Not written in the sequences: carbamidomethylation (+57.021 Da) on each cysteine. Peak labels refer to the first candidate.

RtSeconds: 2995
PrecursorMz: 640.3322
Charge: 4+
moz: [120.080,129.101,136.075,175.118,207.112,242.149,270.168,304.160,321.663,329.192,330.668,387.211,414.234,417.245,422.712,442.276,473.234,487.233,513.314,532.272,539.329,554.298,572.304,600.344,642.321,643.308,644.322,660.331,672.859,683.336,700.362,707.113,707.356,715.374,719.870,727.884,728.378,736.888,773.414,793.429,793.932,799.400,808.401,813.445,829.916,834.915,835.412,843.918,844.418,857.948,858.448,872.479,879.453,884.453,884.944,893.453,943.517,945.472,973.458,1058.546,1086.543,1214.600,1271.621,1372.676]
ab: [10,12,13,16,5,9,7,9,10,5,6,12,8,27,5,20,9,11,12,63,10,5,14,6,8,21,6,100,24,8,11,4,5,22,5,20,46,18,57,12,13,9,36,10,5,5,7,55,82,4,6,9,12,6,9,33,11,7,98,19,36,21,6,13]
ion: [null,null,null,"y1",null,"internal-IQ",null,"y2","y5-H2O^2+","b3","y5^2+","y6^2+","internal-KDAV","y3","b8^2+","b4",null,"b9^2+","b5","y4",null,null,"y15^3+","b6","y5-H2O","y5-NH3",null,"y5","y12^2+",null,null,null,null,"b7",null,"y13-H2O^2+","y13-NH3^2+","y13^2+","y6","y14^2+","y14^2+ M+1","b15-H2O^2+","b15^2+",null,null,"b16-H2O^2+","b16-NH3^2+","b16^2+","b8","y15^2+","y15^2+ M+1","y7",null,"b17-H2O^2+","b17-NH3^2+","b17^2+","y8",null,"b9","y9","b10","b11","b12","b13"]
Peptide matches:
  TARIASDEEIQGTKDAVIQDLER, probability 0.99
Theoretical neutral mass: 2557.2984 Da; Error: +0.5 ppm; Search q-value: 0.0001; From protein: Palladin (PALLD, Q8WX93); Protein positions: 888-910

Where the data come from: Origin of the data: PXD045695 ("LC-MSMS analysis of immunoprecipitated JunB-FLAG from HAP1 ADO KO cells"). Taxonomy: Homo sapiens. The study asks whether N-terminal cysteine proteins are acetylated by NatA or oxidised by the oxygen-sensing enzyme ADO. Here, FLAG-tagged JunB was immunoprecipitated from ADO knockout HAP1 cells treated with control siRNA or siRNA against NAA10 or NAA20, with two biological replicates each. The JunB N-terminal acetylation status was then determined by LC-MS/MS. Flag-Trap immunoprecipitation of JUNB-FLAG, on-bead reduction (DTT), alkylation (chloroacetamide), overnight Arg-C digestion, C18 desalting; nanoLC (Ultimate 3000, EASY-spray) coupled to Orbitrap Eclipse, label-free DDA. Sample conditions: strain: HAP1; material: cells; genotype: ADO knockout, transfected with JUNB-FLAG plasmid; health: chronic myelogenous leukemia derived cell line; treatment: non-targeting control siRNA; dose: 25 nM siRNA; medium: IMDM; extract: JUNB-FLAG immunoprecipitation (Flag-Trap), Arg-C digest. Recorded with HCD fragmentation (instrument: Orbitrap Eclipse).